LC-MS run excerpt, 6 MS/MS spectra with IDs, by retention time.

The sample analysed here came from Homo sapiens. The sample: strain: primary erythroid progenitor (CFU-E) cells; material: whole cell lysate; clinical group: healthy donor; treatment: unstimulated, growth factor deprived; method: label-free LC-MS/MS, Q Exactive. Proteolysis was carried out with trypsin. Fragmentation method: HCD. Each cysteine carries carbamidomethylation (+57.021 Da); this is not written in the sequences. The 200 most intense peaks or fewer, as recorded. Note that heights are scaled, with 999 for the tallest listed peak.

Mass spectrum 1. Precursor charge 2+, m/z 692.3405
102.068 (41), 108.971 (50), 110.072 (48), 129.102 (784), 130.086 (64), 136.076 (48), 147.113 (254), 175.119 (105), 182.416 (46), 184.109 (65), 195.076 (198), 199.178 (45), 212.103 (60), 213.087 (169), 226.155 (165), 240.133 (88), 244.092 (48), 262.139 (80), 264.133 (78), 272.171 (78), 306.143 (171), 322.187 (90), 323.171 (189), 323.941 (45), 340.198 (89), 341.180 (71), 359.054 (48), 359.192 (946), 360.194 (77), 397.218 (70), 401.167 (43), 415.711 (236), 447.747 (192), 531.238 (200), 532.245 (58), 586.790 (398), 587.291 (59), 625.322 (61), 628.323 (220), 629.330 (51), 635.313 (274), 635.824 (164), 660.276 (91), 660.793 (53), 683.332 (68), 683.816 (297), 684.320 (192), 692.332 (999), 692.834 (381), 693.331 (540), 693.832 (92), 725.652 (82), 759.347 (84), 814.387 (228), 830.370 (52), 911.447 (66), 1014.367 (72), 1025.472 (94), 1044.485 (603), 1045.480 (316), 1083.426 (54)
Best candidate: NPKGEVVEGDPDK - very high
Elemental formula: C58H94N16O23
Precursor mass error: -1.0 ppm
Bond coverage: 10 of 12
Taxon: Homo sapiens
Assigned peaks: 147.113 (y1) | 262.139 (y2) | 359.192 (y3) | 531.238 (y5) | 660.276 (y6) | 759.347 (y7) | 1044.485 (y10) | 586.790 (y11^2) | 635.313 (y12^2) | 212.103 (b2) | 340.198 (b3) | 397.218 (b4) | 625.322 (b6) | 1025.472 (b10) | 129.102 (y1-18) | 130.086 (y1-17) | 341.180 (y3-18) | 195.076 (b2-17) | 322.187 (b3-18) | 323.171 (b3-17) | 184.109 (a2) | 683.332 (p-18^2) | 683.816 (p-17^2) | 213.087 (int(DP)) | 226.155 (int(PK)) | 401.167 (int(VEGD)) | 360.194 (y3 13C) | 532.245 (y5 13C) | 587.291 (y11^2 13C) | 684.320 (p-17^2 13C) | 1045.480 (y10 13C)

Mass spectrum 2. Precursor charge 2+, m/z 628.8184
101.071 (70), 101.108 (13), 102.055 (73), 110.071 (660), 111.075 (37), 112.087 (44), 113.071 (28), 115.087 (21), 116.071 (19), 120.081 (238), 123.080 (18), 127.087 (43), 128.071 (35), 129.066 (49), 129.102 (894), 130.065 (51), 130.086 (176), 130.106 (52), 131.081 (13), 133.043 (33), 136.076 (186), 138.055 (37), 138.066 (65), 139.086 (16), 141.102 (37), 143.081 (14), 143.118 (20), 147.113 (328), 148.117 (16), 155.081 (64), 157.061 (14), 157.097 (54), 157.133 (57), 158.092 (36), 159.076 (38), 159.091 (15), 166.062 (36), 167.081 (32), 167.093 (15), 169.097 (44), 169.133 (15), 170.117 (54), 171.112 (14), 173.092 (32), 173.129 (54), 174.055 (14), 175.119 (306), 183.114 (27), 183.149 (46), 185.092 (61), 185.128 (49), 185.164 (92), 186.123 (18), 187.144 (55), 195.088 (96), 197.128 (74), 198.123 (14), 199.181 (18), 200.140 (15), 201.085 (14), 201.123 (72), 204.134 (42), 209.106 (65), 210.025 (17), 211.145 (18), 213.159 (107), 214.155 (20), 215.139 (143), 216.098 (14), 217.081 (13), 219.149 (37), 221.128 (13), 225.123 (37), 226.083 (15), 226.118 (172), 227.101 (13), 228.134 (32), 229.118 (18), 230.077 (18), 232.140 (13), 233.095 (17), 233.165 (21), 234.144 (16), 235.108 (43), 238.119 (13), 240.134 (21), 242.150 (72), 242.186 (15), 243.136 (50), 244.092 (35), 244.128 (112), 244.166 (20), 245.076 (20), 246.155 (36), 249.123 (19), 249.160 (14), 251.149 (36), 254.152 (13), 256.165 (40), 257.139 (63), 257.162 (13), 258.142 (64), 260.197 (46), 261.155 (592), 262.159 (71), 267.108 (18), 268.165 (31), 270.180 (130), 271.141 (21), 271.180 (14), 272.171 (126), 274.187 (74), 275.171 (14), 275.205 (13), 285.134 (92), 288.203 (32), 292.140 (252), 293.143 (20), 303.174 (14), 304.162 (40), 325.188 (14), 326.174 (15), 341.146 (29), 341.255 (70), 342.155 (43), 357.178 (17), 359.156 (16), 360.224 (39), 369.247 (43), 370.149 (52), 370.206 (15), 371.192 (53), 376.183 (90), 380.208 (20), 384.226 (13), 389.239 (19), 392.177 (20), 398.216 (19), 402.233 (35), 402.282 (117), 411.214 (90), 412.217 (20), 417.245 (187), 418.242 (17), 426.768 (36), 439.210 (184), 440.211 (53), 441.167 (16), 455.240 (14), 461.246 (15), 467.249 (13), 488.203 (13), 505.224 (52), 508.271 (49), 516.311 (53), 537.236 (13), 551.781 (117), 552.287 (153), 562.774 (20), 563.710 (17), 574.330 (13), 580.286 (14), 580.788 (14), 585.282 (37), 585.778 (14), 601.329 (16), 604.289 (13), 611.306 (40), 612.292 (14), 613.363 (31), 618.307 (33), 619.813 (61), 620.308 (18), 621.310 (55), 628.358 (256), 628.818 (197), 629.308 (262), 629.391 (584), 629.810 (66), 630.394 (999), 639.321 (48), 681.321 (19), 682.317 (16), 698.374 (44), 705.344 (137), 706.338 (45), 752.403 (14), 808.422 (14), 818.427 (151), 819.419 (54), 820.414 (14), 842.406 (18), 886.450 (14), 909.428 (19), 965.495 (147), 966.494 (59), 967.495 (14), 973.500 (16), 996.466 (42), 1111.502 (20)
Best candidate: PGHFISIEDNK - very high
Elemental formula: C56H85N15O18
Precursor mass error: +2.0 ppm
Bond coverage: 10 of 10
Taxon: Homo sapiens
Assigned peaks: 147.113 (y1) | 261.155 (y2) | 376.183 (y3) | 505.224 (y4) | 618.307 (y5) | 705.344 (y6) | 818.427 (y7) | 965.495 (y8) | 551.781 (y9^2) | 580.286 (y10^2) | 155.081 (b2) | 292.140 (b3) | 439.210 (b4) | 552.287 (b5) | 639.321 (b6) | 752.403 (b7) | 996.466 (b9) | 129.102 (y1-18) | 130.086 (y1-17) | 244.128 (y2-17) | 359.156 (y3-17) | 488.203 (y4-17) | 621.310 (b6-18) | 127.087 (a2) | 411.214 (a4) | 619.813 (p-18^2) | 628.818 (p^2) | 342.155 (int(GHF)) | 398.216 (int(HFI)) | 455.240 (int(GHFI)) | 101.108 (imm. K) | 102.055 (imm. E) | 110.071 (imm. H) | 120.081 (imm. F) | 111.075 (imm. H 13C) | 130.106 (y1-18 13C) | 148.117 (y1 13C) | 262.159 (y2 13C) | 293.143 (b3 13C) | 412.217 (a4 13C) | 440.211 (b4 13C) | 580.788 (y10^2 13C) | 966.494 (y8 13C) | 967.495 (y8 13C2)

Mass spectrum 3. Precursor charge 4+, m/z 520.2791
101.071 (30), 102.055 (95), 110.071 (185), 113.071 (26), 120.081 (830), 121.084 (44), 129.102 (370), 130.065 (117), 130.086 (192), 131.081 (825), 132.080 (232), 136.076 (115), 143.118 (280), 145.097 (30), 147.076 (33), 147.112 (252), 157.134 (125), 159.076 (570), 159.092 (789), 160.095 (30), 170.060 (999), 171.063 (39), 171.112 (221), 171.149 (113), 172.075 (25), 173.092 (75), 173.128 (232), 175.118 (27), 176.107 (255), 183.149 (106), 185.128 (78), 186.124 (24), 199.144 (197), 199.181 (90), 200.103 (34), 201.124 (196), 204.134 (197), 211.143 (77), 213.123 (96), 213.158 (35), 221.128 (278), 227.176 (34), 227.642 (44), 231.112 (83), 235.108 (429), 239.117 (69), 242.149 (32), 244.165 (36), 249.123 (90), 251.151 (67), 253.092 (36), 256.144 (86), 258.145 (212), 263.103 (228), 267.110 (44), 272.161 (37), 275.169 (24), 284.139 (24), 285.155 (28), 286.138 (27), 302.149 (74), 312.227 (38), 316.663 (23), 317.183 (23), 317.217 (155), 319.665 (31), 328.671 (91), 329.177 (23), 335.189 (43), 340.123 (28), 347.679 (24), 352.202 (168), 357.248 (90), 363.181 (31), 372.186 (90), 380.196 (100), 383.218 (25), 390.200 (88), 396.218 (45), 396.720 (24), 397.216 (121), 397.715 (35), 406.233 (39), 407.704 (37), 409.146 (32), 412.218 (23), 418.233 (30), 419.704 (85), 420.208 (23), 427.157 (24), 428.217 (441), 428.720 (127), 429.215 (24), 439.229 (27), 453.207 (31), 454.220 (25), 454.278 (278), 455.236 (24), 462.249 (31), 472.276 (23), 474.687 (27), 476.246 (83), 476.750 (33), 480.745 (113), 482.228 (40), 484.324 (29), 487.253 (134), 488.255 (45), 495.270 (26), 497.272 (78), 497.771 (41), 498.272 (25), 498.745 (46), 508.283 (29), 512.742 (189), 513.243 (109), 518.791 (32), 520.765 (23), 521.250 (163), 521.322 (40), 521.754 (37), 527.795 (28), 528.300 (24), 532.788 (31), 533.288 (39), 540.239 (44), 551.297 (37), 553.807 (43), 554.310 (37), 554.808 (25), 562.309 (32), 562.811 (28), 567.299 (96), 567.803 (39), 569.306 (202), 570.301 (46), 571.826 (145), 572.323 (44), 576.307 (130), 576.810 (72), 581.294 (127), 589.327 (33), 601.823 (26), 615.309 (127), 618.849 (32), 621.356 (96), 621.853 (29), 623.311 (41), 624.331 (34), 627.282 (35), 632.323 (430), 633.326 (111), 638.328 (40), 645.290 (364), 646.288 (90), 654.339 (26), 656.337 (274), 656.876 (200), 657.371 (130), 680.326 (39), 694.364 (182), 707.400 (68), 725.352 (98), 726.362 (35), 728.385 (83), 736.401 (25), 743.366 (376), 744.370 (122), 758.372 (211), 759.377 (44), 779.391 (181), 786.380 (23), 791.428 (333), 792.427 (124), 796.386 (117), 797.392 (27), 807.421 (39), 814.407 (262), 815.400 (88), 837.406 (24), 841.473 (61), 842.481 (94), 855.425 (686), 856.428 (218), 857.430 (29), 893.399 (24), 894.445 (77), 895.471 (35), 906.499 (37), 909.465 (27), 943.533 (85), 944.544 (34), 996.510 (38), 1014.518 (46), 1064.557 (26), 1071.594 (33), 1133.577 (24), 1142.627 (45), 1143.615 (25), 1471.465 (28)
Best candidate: SAVADKHELLSLASSN(deam)HLGK - very high
Elemental formula: C89H148N26O31
Precursor mass error: +3.3 ppm
Bond coverage: 15 of 19
Taxon: Homo sapiens
Assigned peaks: 147.112 (y1) | 204.134 (y2) | 317.217 (y3) | 454.278 (y4) | 227.642 (y4^2) | 569.306 (y5) | 285.155 (y5^2) | 656.337 (y6) | 328.671 (y6^2) | 743.366 (y7) | 372.186 (y7^2) | 814.407 (y8) | 407.704 (y8^2) | 1014.518 (y10) | 159.076 (b2) | 258.145 (b3) | 329.177 (b4) | 419.704 (b8^2) | 476.246 (b9^2) | 532.788 (b10^2) | 576.307 (b11^2) | 129.102 (y1-18) | 130.086 (y1-17) | 186.124 (y2-18) | 638.328 (y6-18) | 319.665 (y6-18^2) | 725.352 (y7-18) | 363.181 (y7-18^2) | 796.386 (y8-18) | 455.236 (y9-18^2) | 996.510 (y10-18) | 567.299 (b11-18^2) | 624.331 (b12-17^2) | 131.081 (a2) | 242.149 (int(AVA)) | 272.161 (int(SLA)) | 286.138 (int(VAD)) | 340.123 (int(SN(deam)H)) | 380.196 (int(HEL)) | 427.157 (int(SSN(deam)H)) | 453.207 (int(SN(deam)HL)) | 102.055 (imm. E) | 110.071 (imm. H) | 420.208 (b8^2 13C) | 476.750 (b9^2 13C) | 533.288 (b10^2 13C) | 567.803 (b11-18^2 13C) | 576.810 (b11^2 13C) | 726.362 (y7-18 13C) | 744.370 (y7 13C) | 797.392 (y8-18 13C)

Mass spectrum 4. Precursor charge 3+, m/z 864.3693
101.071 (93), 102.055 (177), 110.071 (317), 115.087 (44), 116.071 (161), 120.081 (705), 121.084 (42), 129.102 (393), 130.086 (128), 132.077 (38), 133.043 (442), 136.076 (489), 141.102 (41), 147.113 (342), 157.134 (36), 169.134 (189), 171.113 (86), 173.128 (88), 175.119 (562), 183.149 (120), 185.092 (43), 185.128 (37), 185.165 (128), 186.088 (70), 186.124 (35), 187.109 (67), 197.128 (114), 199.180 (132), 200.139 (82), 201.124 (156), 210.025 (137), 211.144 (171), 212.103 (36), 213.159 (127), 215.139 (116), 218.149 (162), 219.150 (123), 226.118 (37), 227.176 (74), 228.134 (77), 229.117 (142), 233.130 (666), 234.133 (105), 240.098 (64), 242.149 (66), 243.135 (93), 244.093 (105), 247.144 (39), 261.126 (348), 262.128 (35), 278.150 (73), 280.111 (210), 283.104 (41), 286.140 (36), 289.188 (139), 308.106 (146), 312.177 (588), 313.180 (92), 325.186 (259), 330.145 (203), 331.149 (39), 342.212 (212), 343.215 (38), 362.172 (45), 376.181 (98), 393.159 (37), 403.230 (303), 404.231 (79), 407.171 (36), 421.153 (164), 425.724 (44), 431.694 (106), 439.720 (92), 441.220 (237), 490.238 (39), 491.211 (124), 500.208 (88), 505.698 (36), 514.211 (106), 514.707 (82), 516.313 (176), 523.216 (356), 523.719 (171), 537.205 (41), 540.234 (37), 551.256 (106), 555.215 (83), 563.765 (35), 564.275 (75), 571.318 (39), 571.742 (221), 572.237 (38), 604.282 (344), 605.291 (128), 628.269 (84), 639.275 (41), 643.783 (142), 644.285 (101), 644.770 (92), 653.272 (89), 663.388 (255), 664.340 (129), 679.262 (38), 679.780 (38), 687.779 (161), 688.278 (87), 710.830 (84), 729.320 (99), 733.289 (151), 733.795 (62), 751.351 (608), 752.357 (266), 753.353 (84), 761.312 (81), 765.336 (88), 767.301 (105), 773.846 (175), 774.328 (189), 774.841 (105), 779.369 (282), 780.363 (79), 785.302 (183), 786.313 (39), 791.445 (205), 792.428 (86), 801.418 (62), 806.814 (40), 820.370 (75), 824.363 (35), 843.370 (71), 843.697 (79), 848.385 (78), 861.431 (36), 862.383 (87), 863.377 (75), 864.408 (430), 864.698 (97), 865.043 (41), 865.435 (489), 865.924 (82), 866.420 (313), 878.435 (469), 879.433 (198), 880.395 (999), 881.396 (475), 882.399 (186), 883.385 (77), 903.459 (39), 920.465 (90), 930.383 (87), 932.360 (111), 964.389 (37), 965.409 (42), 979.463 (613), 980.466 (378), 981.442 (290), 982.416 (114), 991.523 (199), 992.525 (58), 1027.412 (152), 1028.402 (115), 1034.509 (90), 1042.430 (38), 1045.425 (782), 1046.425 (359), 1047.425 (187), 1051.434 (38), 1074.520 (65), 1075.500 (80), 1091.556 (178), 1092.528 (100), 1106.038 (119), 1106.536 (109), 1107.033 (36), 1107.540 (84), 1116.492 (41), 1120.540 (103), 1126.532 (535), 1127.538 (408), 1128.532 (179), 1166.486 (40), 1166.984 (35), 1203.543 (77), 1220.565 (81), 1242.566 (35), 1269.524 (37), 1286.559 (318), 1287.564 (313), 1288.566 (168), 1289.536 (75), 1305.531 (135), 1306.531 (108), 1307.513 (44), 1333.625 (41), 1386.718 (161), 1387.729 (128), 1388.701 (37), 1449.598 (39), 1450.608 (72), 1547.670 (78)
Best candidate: M(ox)ITEHTSNDPYCFVEFYEHR - very high
Elemental formula: C114H159N29O37S2
Precursor mass error: -1.2 ppm
Bond coverage: 16 of 19
Taxon: Homo sapiens
Assigned peaks: 175.119 (y1) | 312.177 (y2) | 441.220 (y3) | 604.282 (y4) | 751.351 (y5) | 376.181 (y5^2) | 880.395 (y6) | 979.463 (y7) | 490.238 (y7^2) | 1126.532 (y8) | 563.765 (y8^2) | 1286.559 (y9) | 643.783 (y9^2) | 773.846 (y11^2) | 982.416 (y15^2) | 261.126 (b2) | 362.172 (b3) | 491.211 (b4) | 628.269 (b5) | 729.320 (b6) | 1045.425 (b9) | 523.216 (b9^2) | 571.742 (b10^2) | 1305.531 (b11) | 653.272 (b11^2) | 733.289 (b12^2) | 862.383 (y6-18) | 431.694 (y6-18^2) | 1269.524 (y9-17) | 1042.430 (y16-17^2) | 197.128 (b2-64) | 564.275 (b5-64) | 752.357 (b7-64) | 1027.412 (b9-18) | 1028.402 (b9-17) | 514.211 (b9-18^2) | 233.130 (a2) | 201.124 (int(VE-28)) | 215.139 (int(IT)) | 219.150 (int(FV-28)) | 229.117 (int(VE)) | 247.144 (int(FV)) | 280.111 (int(CF-28)) | 308.106 (int(CF)) | 407.171 (int(CFV)) | 421.153 (int(PYC)) | 102.055 (imm. E) | 110.071 (imm. H) | 120.081 (imm. F) | 133.043 (imm. C(cam)) | 136.076 (imm. Y) | 121.084 (imm. F 13C) | 234.133 (a2 13C) | 262.128 (b2 13C) | 313.180 (y2 13C) | 523.719 (b9^2 13C) | 605.291 (y4 13C) | 644.285 (y9^2 13C) | 733.795 (b12^2 13C) | 753.353 (b7-64 13C) | 881.396 (y6 13C) | 882.399 (y6 13C2) | 980.466 (y7 13C) | 1046.425 (b9 13C) | 1047.425 (b9 13C2) | 1127.538 (y8 13C) | 1128.532 (y8 13C2) | 1287.564 (y9 13C) | 1288.566 (y9 13C2) | 1306.531 (b11 13C)

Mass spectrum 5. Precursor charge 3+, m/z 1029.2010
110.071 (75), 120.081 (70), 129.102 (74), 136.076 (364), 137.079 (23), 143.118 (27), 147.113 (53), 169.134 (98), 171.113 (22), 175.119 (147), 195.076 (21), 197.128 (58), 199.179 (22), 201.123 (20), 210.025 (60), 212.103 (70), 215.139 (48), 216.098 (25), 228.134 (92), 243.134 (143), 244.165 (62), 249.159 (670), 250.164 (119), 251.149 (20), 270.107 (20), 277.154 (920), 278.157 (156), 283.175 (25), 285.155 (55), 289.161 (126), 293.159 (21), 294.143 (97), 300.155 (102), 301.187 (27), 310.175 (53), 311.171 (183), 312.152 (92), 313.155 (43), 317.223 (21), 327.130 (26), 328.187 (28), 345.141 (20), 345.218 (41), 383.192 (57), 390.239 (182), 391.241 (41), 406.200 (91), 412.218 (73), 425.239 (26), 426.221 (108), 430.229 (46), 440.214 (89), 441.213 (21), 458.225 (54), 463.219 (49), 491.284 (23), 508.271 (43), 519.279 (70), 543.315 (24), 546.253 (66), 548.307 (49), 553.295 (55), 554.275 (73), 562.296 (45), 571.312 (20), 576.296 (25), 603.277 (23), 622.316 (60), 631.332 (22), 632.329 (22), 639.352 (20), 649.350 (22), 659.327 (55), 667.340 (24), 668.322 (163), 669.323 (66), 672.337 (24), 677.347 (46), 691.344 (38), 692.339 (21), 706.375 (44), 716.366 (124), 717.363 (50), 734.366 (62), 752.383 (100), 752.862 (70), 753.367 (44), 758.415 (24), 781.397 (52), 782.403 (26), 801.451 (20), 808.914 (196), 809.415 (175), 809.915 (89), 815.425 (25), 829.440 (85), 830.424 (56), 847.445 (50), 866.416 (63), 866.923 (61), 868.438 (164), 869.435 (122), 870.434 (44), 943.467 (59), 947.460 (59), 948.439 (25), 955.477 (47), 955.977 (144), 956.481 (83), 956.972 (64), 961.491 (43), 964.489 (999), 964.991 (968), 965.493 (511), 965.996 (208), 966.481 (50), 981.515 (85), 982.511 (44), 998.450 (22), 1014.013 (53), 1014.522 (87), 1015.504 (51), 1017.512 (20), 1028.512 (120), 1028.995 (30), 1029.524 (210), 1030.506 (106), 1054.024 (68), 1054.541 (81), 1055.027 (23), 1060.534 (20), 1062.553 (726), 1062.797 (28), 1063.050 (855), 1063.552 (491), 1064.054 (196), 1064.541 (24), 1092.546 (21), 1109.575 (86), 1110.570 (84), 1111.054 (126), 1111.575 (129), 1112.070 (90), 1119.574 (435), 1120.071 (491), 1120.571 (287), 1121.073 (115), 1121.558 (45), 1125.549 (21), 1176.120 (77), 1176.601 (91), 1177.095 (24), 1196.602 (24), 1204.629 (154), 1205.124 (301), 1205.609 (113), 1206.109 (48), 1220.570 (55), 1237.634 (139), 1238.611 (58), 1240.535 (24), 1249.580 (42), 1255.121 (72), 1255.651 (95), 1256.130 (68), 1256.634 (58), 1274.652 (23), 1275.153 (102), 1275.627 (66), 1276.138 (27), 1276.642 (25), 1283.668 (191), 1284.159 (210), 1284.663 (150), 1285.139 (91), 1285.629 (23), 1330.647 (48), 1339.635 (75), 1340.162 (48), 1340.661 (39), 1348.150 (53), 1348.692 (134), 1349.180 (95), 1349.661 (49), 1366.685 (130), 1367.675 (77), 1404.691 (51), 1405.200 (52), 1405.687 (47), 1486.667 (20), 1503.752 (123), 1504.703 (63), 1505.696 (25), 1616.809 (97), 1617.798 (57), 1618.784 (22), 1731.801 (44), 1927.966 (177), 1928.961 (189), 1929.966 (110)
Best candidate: LYLEGTGINPVPVDLHEQQLSLNQHNR picked at isotope +1 - high
Elemental formula: C135H214N40O43
Bond coverage: 24 of 26
Taxon: Homo sapiens
Assigned peaks: 175.119 (y1) | 289.161 (y2) | 426.221 (y3) | 554.275 (y4) | 668.322 (y5) | 781.397 (y6) | 868.438 (y7) | 981.515 (y8) | 1109.575 (y9) | 1237.634 (y10) | 1366.685 (y11) | 1503.752 (y12) | 752.383 (y12^2) | 1616.809 (y13) | 808.914 (y13^2) | 866.416 (y14^2) | 1927.966 (y16) | 964.489 (y16^2) | 1014.013 (y17^2) | 1062.553 (y18^2) | 1119.574 (y19^2) | 1176.120 (y20^2) | 1204.629 (y21^2) | 1283.668 (y23^2) | 277.154 (b2) | 390.239 (b3) | 519.279 (b4) | 576.296 (b5) | 677.347 (b6) | 734.366 (b7) | 847.445 (b8) | 961.491 (b9) | 1092.546 (y9-17) | 1348.692 (y11-18) | 1349.661 (y11-17) | 955.477 (y16-18^2) | 955.977 (y16-17^2) | 1054.024 (y18-17^2) | 1111.054 (y19-17^2) | 1274.652 (y23-18^2) | 1275.153 (y23-17^2) | 659.327 (b6-18) | 716.366 (b7-18) | 829.440 (b8-18) | 249.159 (a2) | 491.284 (a4) | 548.307 (a5) | 649.350 (a6) | 706.375 (a7) | 143.118 (int(GI-28)) | 169.134 (int(PV-28)) | 171.113 (int(GI)) | 197.128 (int(PV)) | 201.123 (int(LS)) | 212.103 (int(NP)) | 215.139 (int(LE-28)) | 216.098 (int(GTG)) | 228.134 (int(IN)) | 243.134 (int(LE)) | 251.149 (int(LH)) | 285.155 (int(GIN)) | 300.155 (int(LEG)) | 311.171 (int(NPV)) | 312.152 (int(PVD)) | 328.187 (int(VDL)) | 345.141 (int(EGTG)) | 425.239 (int(PVDL)) | 463.219 (int(YLEG)) | 562.296 (int(PVDLH)) | 691.344 (int(PVDLHE)) | 110.071 (imm. H) | 136.076 (imm. Y) | 137.079 (imm. Y 13C) | 250.164 (a2 13C) | 278.157 (b2 13C) | 313.155 (int(PVD) 13C) | 391.241 (b3 13C) | 669.323 (y5 13C) | 717.363 (b7-18 13C) | 782.403 (y6 13C) | 809.415 (y13^2 13C) | 809.915 (y13^2 13C2) | 866.923 (y14^2 13C) | 869.435 (y7 13C) | 870.434 (y7 13C2) | 956.481 (y16-17^2 13C) | 964.991 (y16^2 13C) | 965.493 (y16^2 13C2) | 965.996 (y16^2 13C3) | 982.511 (y8 13C) | 1014.522 (y17^2 13C) | 1063.050 (y18^2 13C) | 1063.552 (y18^2 13C2) | 1064.054 (y18^2 13C3) | 1110.570 (y9 13C) | 1120.071 (y19^2 13C) | 1120.571 (y19^2 13C2) | 1121.073 (y19^2 13C3) | 1205.124 (y21^2 13C) | 1284.159 (y23^2 13C) | 1284.663 (y23^2 13C2) | 1928.961 (y16 13C) | 1929.966 (y16 13C2)

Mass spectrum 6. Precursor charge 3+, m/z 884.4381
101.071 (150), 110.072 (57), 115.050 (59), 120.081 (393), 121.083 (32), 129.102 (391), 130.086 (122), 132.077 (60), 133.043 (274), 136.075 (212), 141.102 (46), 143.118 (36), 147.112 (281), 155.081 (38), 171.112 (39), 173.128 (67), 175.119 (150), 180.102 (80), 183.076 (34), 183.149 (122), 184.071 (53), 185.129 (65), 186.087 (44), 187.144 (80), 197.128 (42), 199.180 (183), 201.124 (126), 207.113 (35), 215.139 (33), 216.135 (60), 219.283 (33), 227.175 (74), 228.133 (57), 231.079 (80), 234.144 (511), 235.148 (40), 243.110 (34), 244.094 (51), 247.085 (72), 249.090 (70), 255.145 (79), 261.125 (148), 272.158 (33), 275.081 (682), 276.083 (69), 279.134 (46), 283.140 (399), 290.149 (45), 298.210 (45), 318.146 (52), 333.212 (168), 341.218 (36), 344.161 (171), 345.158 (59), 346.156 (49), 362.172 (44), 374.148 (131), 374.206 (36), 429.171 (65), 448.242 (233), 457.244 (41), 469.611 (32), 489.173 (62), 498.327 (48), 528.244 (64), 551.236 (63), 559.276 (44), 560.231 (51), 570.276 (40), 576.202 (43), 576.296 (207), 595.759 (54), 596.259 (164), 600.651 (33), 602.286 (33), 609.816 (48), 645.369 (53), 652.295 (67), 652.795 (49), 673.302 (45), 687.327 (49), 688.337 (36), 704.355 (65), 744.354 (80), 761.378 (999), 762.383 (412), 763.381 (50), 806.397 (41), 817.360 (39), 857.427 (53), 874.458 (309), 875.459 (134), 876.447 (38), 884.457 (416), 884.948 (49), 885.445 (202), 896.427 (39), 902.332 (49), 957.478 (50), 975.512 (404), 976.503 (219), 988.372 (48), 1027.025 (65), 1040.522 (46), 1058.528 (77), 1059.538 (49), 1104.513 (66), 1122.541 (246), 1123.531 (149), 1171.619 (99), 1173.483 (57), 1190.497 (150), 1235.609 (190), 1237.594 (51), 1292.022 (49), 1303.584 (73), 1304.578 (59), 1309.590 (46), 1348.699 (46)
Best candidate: GGCVDSTNQSLALLLM(ox)TLGQQDVSK - very high
Elemental formula: C109H187N31O41S2
Precursor mass error: -0.7 ppm
Bond coverage: 18 of 24
Taxon: Homo sapiens
Assigned peaks: 147.112 (y1) | 234.144 (y2) | 333.212 (y3) | 448.242 (y4) | 576.296 (y5) | 704.355 (y6) | 761.378 (y7) | 874.458 (y8) | 975.512 (y9) | 1122.541 (y10) | 1235.609 (y11) | 1348.699 (y12) | 115.050 (b2) | 275.081 (b3) | 374.148 (b4) | 489.173 (b5) | 576.202 (b6) | 1190.497 (b12) | 1303.584 (b13) | 129.102 (y1-18) | 130.086 (y1-17) | 216.135 (y2-18) | 559.276 (y5-17) | 687.327 (y6-17) | 344.161 (y6-17^2) | 744.354 (y7-17) | 857.427 (y8-17) | 1104.513 (y10-18) | 1171.619 (y11-64) | 902.332 (b9-17) | 988.372 (b10-18) | 1173.483 (b12-17) | 247.085 (a3) | 143.118 (int(LG-28)) | 171.112 (int(LG)) | 173.128 (int(SL-28)) | 185.129 (int(LA)) | 186.087 (int(GQ)) | 187.144 (int(TL-28)) | 197.128 (int(TL-18)) | 199.180 (int(LL-28)) | 201.124 (int(SL)) | 215.139 (int(TL)) | 227.175 (int(LL)) | 231.079 (int(M(ox)T-18)) | 243.110 (int(NQ)) | 249.090 (int(M(ox)T)) | 261.125 (int(LM(ox))) | 272.158 (int(SLA)) | 298.210 (int(LAL)) | 362.172 (int(LM(ox)T)) | 429.171 (int(GQQD)) | 101.071 (imm. Q) | 133.043 (imm. C(cam)) | 235.148 (y2 13C) | 276.083 (b3 13C) | 762.383 (y7 13C) | 763.381 (y7 13C2) | 875.459 (y8 13C) | 1304.578 (b13 13C)